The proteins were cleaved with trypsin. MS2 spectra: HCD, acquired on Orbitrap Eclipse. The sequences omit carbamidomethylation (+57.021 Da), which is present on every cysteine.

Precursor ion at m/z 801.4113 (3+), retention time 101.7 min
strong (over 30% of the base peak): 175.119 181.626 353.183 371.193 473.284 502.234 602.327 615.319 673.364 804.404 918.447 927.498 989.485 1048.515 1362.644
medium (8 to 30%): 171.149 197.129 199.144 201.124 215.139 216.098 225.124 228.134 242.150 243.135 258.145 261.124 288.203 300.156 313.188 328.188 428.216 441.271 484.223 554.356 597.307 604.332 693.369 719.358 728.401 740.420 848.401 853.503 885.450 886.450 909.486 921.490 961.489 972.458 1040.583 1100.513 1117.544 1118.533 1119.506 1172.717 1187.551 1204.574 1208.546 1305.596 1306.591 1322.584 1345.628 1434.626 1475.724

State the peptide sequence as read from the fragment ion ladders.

The precursor sits at m/z 801.4113 with charge 3+, so the neutral mass is 2401.212 Da.

y ladder as read from the C-terminus, with water plus a proton (19.018) as the base:
y1 175.119: +156.101 = R
y2 288.203: +113.084 = L/I
y4 473.284: +185.081 = a gap (could be A + N, or G + Q, in either order)
y5 602.327: +129.043 = E
y6 673.364: +71.037 = A
y7 804.404: +131.040 = M
y8 918.447: +114.043 = N
y9 989.485: +71.038 = A
y10 1117.544: +128.059 = Q
y11 1204.574: +87.030 = S
y13 1362.644: +158.070 = a gap (could be A + S, or G + T, in either order)
y14 1475.724: +113.080 = L/I
End of the y ladder to MH+: 926.50 = unidentified residues

Reading from the N-terminal end, the b series starts at a proton (1.007):
b2 243.135: +242.128 = a gap (could be E + L/I, or K + N, in either order)
b3 371.193: +128.058 = Q
b4 502.234: +131.041 = M
b5 615.319: +113.085 = L/I
b6 728.401: +113.082 = L/I
b8 927.498: +199.097 = a gap (could be A + Q, in either order)
b9 1040.583: +113.085 = L/I

Putting the steps together: [242.128 Da]QMLL[199.097 Da]L[158.070 Da]SQANMAE[185.081 Da]LR. This is not a full sequence. Read L as L or I.

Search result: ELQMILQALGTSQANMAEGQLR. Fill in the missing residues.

EL weighs 242.127, for the gap of 242.128.
QA weighs 199.096, for the gap of 199.097.
GT weighs 158.069, for the gap of 158.070.
GQ weighs 185.080, for the gap of 185.081.
The whole peptide comes to 2401.209 Da, against 2401.212 measured.

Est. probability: 99%
Interpreted peaks: y1 = 175.119, a2 = 215.139, internal SQ = 216.098, b2-H2O = 225.124, internal LQ = 242.150, b2 = 243.135, y2 = 288.203, internal LQA = 313.188, b3-H2O = 353.183, b3 = 371.193, internal EGQL = 428.216, y4 = 473.284, b4-H2O = 484.223, b4 = 502.234, b5-H2O = 597.307, y5 = 602.327, b5 = 615.319, y6 = 673.364, b6 = 728.401, y7 = 804.404, y17-H2O²⁺ = 885.450, b8-H2O = 909.486, y8 = 918.447, b8 = 927.498, y9-NH3 = 972.458, y9 = 989.485, b9 = 1040.583, y10-NH3 = 1100.513, y10 = 1117.544, y11-NH3 = 1187.551, y11 = 1204.574, y13-NH3 = 1345.628, y13 = 1362.644, y14 = 1475.724